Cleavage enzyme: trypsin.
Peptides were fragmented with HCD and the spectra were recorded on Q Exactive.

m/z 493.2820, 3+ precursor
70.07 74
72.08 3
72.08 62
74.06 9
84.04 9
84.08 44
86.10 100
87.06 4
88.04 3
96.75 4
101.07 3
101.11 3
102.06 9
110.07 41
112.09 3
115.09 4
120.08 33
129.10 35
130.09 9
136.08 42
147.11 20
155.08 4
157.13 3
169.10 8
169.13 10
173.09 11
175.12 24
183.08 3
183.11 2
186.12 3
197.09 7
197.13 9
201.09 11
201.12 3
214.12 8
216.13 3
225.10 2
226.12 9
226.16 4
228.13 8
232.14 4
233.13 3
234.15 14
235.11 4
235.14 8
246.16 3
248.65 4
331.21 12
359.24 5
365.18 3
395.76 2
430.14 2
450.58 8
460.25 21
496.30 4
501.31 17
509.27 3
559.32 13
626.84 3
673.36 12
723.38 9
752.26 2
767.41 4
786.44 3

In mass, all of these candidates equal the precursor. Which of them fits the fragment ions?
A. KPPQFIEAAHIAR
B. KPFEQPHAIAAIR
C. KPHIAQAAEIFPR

Answer: A (KPPQFIEAAHIAR). b and y ions matched: 8 for A, 4 for B and 3 for C.

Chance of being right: 0.98
Peak assignments: 70.07: P immonium, 84.04: E-H2O immonium, 84.08: K-NH3 immonium, 86.10: L/I immonium, 101.07: Q immonium, 101.11: a1, 102.06: E immonium, 110.07: H immonium, 112.09: R-NH3 immonium, 120.08: F immonium, 175.12: y1, 226.16: b2, 246.16: y2, 248.65: y4++, 359.24: y3, 450.58: y12+++, 496.30: y4, 626.84: y11++, 767.41: y7